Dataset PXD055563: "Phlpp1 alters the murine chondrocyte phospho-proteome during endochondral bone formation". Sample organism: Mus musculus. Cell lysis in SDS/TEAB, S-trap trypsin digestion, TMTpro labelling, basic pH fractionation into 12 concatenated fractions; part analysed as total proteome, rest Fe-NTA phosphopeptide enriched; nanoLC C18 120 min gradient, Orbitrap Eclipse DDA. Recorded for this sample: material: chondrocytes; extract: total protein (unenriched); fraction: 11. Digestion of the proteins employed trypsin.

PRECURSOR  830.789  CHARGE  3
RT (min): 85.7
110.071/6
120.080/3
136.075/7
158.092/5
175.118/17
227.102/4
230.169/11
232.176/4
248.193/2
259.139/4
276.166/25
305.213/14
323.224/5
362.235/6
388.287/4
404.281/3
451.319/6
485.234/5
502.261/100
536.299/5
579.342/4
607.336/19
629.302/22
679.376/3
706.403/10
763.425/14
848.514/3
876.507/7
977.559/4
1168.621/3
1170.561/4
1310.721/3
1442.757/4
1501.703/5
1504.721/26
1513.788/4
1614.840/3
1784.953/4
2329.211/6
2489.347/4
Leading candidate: (+304.21)-GSSAVGLTAYVMK(+304.21)DPETR
Estimated confidence: confident, 99%
PTMs: a TMTpro tag on the N-terminus and a TMTpro tag on K13
Elemental formula: C96[13C]14H182N24[15N]4O34S
Calculated mass: 2489.3445 Da
Intensity explained: 70%
Bonds covered: 12 of 17
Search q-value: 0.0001
Observed mass: 2489.345 Da
Order not fixed by the main ion series: Y10-V11, M12-D14, P15-E16
Fragment matches: 175.118 = y1 | 276.166 = y2 | 502.261 = y4 | 1442.757 = y9 | 1513.788 = y10 | 1614.840 = y11 | 1784.953 = y13 | 362.235 = b1 | 536.299 = b3 | 607.336 = b4 | 706.403 = b5 | 763.425 = b6 | 876.507 = b7 | 977.559 = b8 | 1310.721 = b11 | 158.092 = y1-NH3 | 259.139 = y2-NH3 | 485.234 = y4-NH3 | 579.342 = a4 | 848.514 = a7 | 227.102 = internal-PE | 679.376 = internal-MK(+304.21)D | 136.075 = Y immonium | 305.213 = cleaved tag